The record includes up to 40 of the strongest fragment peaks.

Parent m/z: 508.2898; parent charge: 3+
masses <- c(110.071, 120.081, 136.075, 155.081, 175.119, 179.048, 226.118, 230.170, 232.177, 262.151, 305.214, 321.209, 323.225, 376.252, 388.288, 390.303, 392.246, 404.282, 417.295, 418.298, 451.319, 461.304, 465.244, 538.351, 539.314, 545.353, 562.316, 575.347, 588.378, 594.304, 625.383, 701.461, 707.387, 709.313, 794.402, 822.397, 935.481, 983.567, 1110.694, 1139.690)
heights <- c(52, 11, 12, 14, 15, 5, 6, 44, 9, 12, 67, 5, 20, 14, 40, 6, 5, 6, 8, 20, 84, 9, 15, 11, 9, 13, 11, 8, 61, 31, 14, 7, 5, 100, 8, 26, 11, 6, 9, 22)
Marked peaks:
- immonium H, 110.071
- tag ion, 305.214
- y1, 451.319
- b1, 465.244
- y2, 588.378
- y3, 701.461
- b3, 709.313
- a4, 794.402
- b4, 822.397
- b5, 935.481
Potential peptides:
* [+304.2071]-C[+57.0215]EDILHK[+304.2071] | secure, 98%
Modifications: a TMTpro tag on the N-terminus, carbamidomethylation on C1 and a TMTpro tag on K7
Chemical formula: C54[13C]14H113N13[15N]4O19S
Theoretical neutral mass: 1521.8470 Da
Explained intensity: 52%
Bond coverage: 5 of 6
Protein match: Tyrosine-protein kinase BAZ1B (Baz1b, Q9Z277)
Protein positions: 1344-1350

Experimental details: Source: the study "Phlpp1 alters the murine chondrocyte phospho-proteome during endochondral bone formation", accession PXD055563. Sample: Mus musculus. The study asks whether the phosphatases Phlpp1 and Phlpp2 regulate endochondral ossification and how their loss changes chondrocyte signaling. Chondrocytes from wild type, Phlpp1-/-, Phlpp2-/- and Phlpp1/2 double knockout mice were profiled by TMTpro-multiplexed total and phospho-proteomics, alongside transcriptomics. Enzyme used for proteolysis: trypsin. Which instrument? Orbitrap Fusion Lumos.